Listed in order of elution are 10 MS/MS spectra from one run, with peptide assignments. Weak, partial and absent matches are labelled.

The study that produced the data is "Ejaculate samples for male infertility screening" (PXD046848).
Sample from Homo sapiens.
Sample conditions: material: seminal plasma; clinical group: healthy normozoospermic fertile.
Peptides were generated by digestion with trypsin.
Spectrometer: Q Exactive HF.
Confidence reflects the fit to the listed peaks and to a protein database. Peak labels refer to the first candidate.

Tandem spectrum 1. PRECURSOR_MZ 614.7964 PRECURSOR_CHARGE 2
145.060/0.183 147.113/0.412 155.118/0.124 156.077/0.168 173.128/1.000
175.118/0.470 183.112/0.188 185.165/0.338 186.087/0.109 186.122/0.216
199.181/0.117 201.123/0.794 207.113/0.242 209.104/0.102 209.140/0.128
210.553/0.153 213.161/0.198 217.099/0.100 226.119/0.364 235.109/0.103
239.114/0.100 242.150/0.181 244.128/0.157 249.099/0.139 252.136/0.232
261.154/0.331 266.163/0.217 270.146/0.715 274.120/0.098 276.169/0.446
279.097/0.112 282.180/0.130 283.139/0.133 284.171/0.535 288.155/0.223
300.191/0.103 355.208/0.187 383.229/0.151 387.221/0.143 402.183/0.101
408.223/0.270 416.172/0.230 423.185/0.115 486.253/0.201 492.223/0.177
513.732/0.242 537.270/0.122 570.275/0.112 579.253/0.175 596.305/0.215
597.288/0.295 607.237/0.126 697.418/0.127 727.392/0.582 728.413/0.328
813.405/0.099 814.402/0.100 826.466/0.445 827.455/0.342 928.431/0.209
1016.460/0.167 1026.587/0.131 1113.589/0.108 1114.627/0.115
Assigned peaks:
a(2)+	145.060
y(1)+	147.113
y(2)-NH3+	244.128
y(2)+	261.154
b(3)-H2O+	283.139
b(7)-H2O++	402.183
y(3)+	408.223
b(4)+	416.172
y(4)+	537.270
y(6)+	813.405
y(6)+ M+1	814.402
y(7)+	928.431
Possible identities:
1. DGKDYIEFNK, probability 0.99
Molecular formula: C55H81N13O19
Explained intensity: 16%
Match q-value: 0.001
From protein: Zinc-alpha-2-glycoprotein (AZGP1, P25311)
Species: Homo sapiens

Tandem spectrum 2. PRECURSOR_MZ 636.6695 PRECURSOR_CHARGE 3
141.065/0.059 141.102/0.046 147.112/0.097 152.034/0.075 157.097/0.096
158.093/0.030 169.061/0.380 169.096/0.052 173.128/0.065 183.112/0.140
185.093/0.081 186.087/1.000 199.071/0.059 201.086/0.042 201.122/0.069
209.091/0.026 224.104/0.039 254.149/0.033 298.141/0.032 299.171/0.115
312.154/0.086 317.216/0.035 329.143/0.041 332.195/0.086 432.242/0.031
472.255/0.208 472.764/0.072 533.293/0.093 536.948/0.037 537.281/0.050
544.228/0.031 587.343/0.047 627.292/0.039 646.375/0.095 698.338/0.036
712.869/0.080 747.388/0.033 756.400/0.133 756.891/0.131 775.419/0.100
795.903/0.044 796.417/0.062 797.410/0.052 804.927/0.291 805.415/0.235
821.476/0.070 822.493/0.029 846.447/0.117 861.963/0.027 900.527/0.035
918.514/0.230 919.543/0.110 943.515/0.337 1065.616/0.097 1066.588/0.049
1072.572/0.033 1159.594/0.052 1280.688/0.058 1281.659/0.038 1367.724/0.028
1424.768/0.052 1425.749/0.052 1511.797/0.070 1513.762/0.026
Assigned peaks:
a(2)+	158.093
b(2)-NH3+	169.061
b(2)+	186.087
b(3)+	299.171
y(14)+++	537.281
y(5)+	627.292
y(14)-H2O++	796.417
y(14)++	805.415
y(15)++	861.963
Possible identities:
1. NALDPMSVLLARSLEVR with an aluminium ion in place of three protons (+23.958 Da); the site is not settled, probability 0.35
2. another sequence or form, probability 0.65

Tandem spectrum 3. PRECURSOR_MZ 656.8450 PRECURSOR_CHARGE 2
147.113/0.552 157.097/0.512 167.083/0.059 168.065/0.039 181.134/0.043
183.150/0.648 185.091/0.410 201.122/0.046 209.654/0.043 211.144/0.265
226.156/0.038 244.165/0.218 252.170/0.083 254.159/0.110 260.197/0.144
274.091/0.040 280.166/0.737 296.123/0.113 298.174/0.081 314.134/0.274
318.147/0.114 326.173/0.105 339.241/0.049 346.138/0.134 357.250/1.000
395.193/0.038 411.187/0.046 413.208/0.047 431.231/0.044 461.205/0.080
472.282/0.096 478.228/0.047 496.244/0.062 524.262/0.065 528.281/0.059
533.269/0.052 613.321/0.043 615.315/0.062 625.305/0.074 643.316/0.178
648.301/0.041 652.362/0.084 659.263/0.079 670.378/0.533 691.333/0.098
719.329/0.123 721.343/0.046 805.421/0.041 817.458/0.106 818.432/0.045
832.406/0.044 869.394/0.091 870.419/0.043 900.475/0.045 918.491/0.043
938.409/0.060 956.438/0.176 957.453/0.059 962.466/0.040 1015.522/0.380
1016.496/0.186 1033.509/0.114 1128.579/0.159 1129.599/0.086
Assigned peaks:
y(1)+	147.113
a(2)+	157.097
b(2)-H2O+	167.083
int PI-CO	183.150
b(2)+	185.091
int PI	211.144
y(2)+	260.197
b(3)-H2O+	280.166
int PTD-H2O	296.123
b(3)+	298.174
int PTD	314.134
int DPI	326.173
y(3)-H2O+	339.241
int D[Dehydrated]TF	346.138
y(3)+	357.250
b(4)+	395.193
int PTDP	411.187
int FPTD	461.205
y(4)+	472.282
b(5)-H2O+	478.228
b(5)+	496.244
y(11)++	613.321
a(6)+	615.315
b(6)-H2O+	625.305
b(6)+	643.316
y(6)-H2O+	652.362
y(6)+	670.378
y(7)+	817.458
y(8)-H2O+	900.475
y(8)+	918.491
b(9)-H2O+	938.409
b(9)+	956.438
y(9)+	1015.522
y(10)+	1128.579
Possible identities:
1. SPID[Dehydrated]TFPTDPIK, probability 0.50
2. SPIDT[Dehydrated]FPTDPIK, probability 0.40
From protein: Prostatic acid phosphatase (ACP3, P15309)
Species: Homo sapiens

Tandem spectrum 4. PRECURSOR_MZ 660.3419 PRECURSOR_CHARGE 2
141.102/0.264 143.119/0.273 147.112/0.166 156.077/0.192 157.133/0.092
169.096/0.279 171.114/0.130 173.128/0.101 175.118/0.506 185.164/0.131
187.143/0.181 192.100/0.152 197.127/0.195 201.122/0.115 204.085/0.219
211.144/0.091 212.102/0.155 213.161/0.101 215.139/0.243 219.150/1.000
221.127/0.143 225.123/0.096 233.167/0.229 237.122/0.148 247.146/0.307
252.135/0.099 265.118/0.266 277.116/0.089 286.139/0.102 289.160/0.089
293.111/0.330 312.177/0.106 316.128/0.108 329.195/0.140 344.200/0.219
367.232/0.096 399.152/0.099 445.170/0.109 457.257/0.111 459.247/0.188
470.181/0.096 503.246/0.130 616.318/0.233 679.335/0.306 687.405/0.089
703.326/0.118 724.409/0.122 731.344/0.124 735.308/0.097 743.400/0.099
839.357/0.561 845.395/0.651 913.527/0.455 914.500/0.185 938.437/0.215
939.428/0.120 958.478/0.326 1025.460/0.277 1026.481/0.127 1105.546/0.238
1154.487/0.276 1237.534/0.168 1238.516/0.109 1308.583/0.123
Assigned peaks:
y(1)+	175.118
a(2)+	187.143
b(2)-H2O+	197.127
b(2)+	215.139
y(3)+	329.195
b(3)-H2O+	344.200
y(4)+	503.246
y(5)+	616.318
y(6)+	731.344
y(7)+	845.395
y(8)+	958.478
y(9)+	1105.546
Possible identities:
1. LTFINDLC[Propionamide]GPR, probability 0.90
Molecular formula: C58H94N16O17S
Explained intensity: 25%
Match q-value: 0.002
From protein: Extracellular matrix protein 1 (ECM1, Q16610)
Species: Homo sapiens

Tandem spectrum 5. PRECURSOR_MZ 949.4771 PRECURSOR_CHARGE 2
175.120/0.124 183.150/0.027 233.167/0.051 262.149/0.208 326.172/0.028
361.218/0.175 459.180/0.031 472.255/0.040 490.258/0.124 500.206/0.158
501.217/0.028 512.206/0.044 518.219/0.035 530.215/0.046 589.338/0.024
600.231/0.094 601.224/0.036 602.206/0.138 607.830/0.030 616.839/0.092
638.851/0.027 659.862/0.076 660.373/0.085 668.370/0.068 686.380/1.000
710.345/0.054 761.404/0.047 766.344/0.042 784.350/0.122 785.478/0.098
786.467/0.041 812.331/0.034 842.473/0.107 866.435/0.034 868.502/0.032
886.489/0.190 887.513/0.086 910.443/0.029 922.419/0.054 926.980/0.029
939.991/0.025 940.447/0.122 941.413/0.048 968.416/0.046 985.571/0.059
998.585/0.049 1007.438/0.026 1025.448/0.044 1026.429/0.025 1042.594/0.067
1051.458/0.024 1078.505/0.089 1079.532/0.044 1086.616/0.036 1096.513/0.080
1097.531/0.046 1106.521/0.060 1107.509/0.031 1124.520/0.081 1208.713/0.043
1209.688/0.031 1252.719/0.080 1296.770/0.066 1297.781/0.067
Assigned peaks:
y(1)+	175.120
a(2)+	233.167
y(2)+	262.149
int PVE	326.172
y(3)+	361.218
y(4)-H2O+	472.255
y(4)+	490.258
y(5)+	589.338
b(5)+	602.206
y(6)-H2O+	668.370
y(6)+	686.380
a(7)+	784.350
b(7)+	812.331
y(8)-H2O+	868.502
y(8)+	886.489
y(9)+	985.571
y(10)+	1086.616
y(12)+	1296.770
y(12)+ M+1	1297.781
Possible identities:
1. LFDSDPITVTVPVEVSR plus an aluminium ion in place of three protons (+23.958 Da), site not determined, probability 0.90
From protein: Clusterin (CLU, P10909)
Species: Homo sapiens

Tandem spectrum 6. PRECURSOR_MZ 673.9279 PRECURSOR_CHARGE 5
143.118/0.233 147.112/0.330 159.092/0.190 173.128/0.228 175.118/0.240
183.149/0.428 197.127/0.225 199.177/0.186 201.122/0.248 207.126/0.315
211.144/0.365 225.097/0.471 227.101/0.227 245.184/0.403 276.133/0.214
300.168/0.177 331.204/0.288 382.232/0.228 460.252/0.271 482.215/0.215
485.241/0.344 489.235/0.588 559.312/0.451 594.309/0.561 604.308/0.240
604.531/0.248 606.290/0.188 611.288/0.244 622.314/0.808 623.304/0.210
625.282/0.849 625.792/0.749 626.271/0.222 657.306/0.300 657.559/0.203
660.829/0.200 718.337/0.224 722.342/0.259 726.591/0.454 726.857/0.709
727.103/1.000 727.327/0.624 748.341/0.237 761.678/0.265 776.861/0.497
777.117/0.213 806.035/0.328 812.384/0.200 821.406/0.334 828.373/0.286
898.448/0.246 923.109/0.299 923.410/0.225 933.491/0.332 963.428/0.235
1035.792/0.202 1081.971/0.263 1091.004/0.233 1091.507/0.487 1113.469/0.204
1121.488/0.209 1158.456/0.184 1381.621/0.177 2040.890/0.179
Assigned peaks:
b(2)+	225.097
y(2)+	245.184
b(8)++	482.215
b(4)+	485.241
a(5)+	594.309
b(5)-H2O+	604.308
b(5)+	622.314
b(11)++	625.282
b(13)++	748.341
b(14)++	812.384
y(8)-H2O+	933.491
b(8)+	963.428
b(19)++	1091.004
b(19)++ M+1	1091.507
b(10)+	1121.488
Possible identities:
1. HSLFHPEDTGQVFQVSHSFPHPLYDMSLL, probability 0.90
Molecular formula: C155H221N39O44S
Explained intensity: 28%
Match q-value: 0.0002
From protein: Prostate-specific antigen (KLK3, P07288)
Species: Homo sapiens

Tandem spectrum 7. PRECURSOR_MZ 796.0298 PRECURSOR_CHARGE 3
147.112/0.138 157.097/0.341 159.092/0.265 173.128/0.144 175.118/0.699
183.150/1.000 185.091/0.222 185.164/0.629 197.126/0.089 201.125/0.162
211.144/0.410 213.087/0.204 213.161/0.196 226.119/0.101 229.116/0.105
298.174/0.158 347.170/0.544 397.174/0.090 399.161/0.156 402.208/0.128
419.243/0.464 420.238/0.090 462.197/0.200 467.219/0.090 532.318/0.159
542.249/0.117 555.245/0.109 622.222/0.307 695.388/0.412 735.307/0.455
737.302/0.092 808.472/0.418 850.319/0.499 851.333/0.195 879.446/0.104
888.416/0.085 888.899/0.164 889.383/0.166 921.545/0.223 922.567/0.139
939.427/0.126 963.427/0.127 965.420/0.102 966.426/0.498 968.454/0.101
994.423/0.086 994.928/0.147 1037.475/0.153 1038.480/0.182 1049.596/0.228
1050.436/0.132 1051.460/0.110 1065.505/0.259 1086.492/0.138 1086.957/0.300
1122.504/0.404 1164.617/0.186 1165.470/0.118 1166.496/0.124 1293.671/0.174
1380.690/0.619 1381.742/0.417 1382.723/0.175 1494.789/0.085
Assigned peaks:
imm. W	159.092
y(1)+	175.118
a(2)+	185.164
b(2)+	213.161
y(3)+	347.170
y(4)+	462.197
y(5)+	622.222
y(6)+	735.307
y(8)+	963.427
b(8)+	966.426
y(9)+	1050.436
b(9)+	1065.505
b(10)+	1122.504
y(10)+	1165.470
Possible identities:
1. IVPSPDWFVGVDSLDLC[Carbamidomethyl]DGDR plus an aluminium ion in place of three protons (+23.958 Da), site not determined, probability 0.90
From protein: Spondin-2 (SPON2, Q9BUD6)
Species: Homo sapiens

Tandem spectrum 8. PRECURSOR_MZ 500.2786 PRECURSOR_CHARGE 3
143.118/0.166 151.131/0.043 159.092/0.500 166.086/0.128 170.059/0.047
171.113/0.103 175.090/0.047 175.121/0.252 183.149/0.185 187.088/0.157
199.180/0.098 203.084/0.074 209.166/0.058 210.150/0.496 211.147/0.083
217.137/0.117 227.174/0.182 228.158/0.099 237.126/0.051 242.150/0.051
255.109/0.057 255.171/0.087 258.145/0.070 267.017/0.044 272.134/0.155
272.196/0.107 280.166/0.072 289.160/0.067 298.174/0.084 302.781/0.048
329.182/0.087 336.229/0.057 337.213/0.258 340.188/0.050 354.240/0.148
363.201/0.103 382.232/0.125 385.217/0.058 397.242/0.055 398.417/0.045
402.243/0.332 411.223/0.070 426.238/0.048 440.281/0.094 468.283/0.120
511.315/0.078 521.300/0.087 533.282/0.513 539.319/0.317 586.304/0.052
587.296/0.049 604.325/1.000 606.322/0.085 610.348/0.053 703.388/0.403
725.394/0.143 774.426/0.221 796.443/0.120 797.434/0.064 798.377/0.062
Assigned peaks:
int GL-CO	143.118
imm. W	159.092
int GL	171.113
int AM-CO	175.090
y(1)+	175.121
a(2)+	183.149
int AM	203.084
b(2)+	211.147
int GLA	242.150
int LSG	258.145
y(2)-NH3+	272.134
b(3)-H2O+	280.166
y(2)+	289.160
b(3)+	298.174
int SGLA	329.182
y(3)-NH3+	385.217
y(3)+	402.243
b(5)+	468.283
b(6)-H2O+	521.300
y(4)+	533.282
b(6)+	539.319
y(5)-NH3+	587.296
y(5)+	604.325
y(6)+	703.388
b(7)+	725.394
y(7)+	774.426
b(8)+	796.443
Possible identities:
1. PLSGLAWAVAMINR, probability 0.99
Molecular formula: C68H111N19O17S
Explained intensity: 62%
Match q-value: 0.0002
From protein: Alpha-galactosidase A (GLA, P06280)
Species: Homo sapiens

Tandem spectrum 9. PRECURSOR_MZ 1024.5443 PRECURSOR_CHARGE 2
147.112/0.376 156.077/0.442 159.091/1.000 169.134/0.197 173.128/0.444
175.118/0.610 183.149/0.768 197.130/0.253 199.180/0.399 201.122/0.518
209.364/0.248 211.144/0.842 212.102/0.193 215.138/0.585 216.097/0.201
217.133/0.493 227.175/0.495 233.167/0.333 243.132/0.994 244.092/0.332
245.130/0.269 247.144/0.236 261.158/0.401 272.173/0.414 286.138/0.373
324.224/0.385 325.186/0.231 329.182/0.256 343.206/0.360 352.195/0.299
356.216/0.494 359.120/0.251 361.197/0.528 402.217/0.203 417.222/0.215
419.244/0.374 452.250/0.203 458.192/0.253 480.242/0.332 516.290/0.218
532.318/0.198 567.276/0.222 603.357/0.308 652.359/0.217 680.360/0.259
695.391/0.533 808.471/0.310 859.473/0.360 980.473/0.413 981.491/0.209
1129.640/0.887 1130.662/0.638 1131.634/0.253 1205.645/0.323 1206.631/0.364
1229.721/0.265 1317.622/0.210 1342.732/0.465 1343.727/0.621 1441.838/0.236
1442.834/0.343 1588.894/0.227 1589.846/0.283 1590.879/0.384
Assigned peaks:
y(1)+	175.118
a(3)+	216.097
b(3)+	244.092
y(2)+	272.173
y(3)+	343.206
b(4)+	359.120
b(5)+	458.192
y(5)+	603.357
y(10)+	1129.640
y(12)+	1342.732
y(12)+ M+1	1343.727
y(13)+	1441.838
y(13)+ M+1	1442.834
y(14)+	1588.894
Possible identities:
1. GDADVFVNVGNLLEFLAPR isolated at M+2, probability 0.99
Molecular formula: C93H144N24O28
Explained intensity: 22%
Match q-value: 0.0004
From protein: UDP-GlcNAc:betaGal beta-1,3-N-acetylglucosaminyltransferase 9 (B3GNT9, Q6UX72)
Species: Homo sapiens

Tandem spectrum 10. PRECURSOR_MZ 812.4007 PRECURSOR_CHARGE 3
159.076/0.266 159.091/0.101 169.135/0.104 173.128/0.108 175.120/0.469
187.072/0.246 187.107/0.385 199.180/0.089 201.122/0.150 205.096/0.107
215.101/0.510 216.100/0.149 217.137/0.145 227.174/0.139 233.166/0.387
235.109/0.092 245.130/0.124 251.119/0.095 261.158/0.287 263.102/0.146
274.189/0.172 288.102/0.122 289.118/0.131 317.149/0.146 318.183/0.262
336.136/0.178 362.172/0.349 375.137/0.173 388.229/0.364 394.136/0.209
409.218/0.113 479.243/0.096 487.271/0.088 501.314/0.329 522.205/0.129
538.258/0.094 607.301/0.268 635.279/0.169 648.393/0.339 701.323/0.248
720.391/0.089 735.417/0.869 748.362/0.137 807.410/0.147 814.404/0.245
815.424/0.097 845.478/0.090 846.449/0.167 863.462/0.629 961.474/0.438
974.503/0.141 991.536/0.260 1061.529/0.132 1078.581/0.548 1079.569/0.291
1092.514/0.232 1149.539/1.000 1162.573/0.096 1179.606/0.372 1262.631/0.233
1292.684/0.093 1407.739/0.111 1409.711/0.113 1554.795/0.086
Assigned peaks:
a(2)+	159.076
y(1)+	175.120
b(2)+	187.072
int LL-CO	199.180
int GF	205.096
int SQ	216.100
int LM-CO	217.137
int LL	227.174
int FL-CO	233.166
int SF	235.109
int LM	245.130
int FL	261.158
int FD	263.102
y(2)+	274.189
int TSQ	317.149
int GFL	318.183
int MGF	336.136
b(4)+	375.137
y(3)+	388.229
y(8)-H2O++	487.271
y(4)+	501.314
b(5)+	522.205
b(6)+	635.279
y(5)+	648.393
y(6)+	735.417
b(7)+	748.362
y(7)-H2O+	845.478
y(7)-NH3+	846.449
y(7)+	863.462
y(8)-NH3+	974.503
y(8)+	991.536
y(9)-NH3+	1061.529
y(9)+	1078.581
y(10)-NH3+	1162.573
y(10)+	1179.606
y(11)+	1292.684
y(12)+	1407.739
y(13)+	1554.795
Possible identities:
1. DAMGFLLMFDLTSQQSFLNVR isolated at M+2, probability 0.99
Molecular formula: C109H169N27O32S2
Explained intensity: 59%
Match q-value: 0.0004
From protein: Ras-related protein Rab-27B (RAB27B, O00194)
Species: Homo sapiens